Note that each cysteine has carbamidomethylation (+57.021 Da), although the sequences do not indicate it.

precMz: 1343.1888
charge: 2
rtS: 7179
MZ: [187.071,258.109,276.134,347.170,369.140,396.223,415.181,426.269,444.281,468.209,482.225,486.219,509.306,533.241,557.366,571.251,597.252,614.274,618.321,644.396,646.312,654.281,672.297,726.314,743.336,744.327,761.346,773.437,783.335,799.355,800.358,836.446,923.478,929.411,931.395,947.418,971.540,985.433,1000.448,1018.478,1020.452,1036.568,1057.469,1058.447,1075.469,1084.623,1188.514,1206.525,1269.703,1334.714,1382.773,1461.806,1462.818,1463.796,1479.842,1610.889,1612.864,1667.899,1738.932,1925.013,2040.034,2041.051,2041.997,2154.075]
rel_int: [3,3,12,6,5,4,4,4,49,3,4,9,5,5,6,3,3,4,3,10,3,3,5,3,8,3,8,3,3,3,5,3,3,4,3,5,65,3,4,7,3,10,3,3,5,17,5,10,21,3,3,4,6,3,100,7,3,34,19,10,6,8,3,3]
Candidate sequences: {"FQAGELDWAGMPLGQLPTESLPSLK": "99%"}
PTMs: none; Precursor mass error: +4.1 ppm; Intensity explained: 82%; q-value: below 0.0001; From protein: Oligopeptide ABC transporter (Binding lipoprotein) (BATR1942_03350, A0ABM5LUU7); Position in protein: 263-287; Species: Bacillus atrophaeus; Observed mass: 2684.363 Da
Marked peaks:
187.071	int(GE)
258.109	int(AGE)
276.134	b2
347.170	b3
396.223	int(PLGQ)
415.181	int(GELD)
426.269	y4-H2O
444.281	y4
509.306	int(PLGQL)
533.241	b5
557.366	y5
618.321	a6
644.396	y6
646.312	b6
743.336	b7-H2O
744.327	b7-NH3
761.346	b7
773.437	y7
929.411	b8-H2O
947.418	b8
971.540	y9
1000.448	b9-H2O
1057.469	b10-H2O
1058.447	b10-NH3
1075.469	b10
1084.623	y10
1188.514	b11-H2O
1206.525	b11
1269.703	y12
1382.773	y13
1462.818	y14-NH3
1479.842	y14
1610.889	y15
1667.899	y16
1738.932	y17
1925.013	y18
2040.034	y19
2041.051	y19 13C

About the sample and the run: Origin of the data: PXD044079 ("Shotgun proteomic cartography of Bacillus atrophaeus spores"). Material from Bacillus atrophaeus ATCC 9372 was analysed. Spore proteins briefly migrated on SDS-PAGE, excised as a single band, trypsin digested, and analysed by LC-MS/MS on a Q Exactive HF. Conditions of this sample: strain: ATCC 9372; material: spores; extract: SDS-PAGE single band, trypsin digest. Protease: trypsin. These spectra were measured on Q Exactive HF.